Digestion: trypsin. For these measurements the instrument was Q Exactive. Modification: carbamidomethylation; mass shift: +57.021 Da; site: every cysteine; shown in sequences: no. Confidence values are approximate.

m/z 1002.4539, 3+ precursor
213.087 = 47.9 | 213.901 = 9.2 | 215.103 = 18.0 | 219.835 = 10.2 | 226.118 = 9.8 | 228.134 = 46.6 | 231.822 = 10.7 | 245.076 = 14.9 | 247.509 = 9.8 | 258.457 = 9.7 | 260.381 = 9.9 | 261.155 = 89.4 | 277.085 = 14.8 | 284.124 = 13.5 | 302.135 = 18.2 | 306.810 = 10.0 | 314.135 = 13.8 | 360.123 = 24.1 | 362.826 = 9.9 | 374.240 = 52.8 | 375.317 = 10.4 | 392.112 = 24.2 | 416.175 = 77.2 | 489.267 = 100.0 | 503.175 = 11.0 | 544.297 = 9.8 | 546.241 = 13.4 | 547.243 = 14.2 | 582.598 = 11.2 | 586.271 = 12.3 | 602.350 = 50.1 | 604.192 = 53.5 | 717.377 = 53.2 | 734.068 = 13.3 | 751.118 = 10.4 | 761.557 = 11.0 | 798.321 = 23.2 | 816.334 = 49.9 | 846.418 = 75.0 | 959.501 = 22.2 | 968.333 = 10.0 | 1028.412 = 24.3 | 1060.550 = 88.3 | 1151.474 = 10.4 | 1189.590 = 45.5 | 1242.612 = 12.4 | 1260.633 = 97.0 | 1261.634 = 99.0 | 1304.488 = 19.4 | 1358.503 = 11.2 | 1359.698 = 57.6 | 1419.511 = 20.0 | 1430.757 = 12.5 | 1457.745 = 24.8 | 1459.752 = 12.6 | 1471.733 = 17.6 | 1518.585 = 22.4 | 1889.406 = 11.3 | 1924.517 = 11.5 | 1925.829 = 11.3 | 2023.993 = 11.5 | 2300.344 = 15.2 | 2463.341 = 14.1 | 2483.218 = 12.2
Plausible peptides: {"FMHPESSPDM[Oxidation]EDVQVAETIEDIDLNK": "99%"}
Modified residues: oxidation on M10
Chemical formula: C127H197N31O49S2
Matched intensity: 78%
Peak labels:
mz,ion
261.155,y(2)
374.240,y(3)
489.267,y(4)
602.350,y(5)
717.377,y(6)
846.418,y(7)
959.501,y(8)
1060.550,y(9)
1189.590,y(10)
1260.633,y(11)
1359.698,y(12)
416.175,b(3)
816.334,b(7)
1028.412,b(9)
1304.488,b(11)
1419.511,b(12)
1518.585,b(13)
1242.612,y(11)-H2O
798.321,b(7)-H2O
213.087,PD internal
215.103,DV internal
228.134,VQ internal
245.076,ED internal
277.085,M[Oxidation]E internal
284.124,AET-H2O internal
302.135,AET internal
314.135,PES internal
360.123,PDM[Oxidation] internal
392.112,DM[Oxidation]E internal
604.192,PDM[Oxidation]ED internal
1261.634,y(11) isotope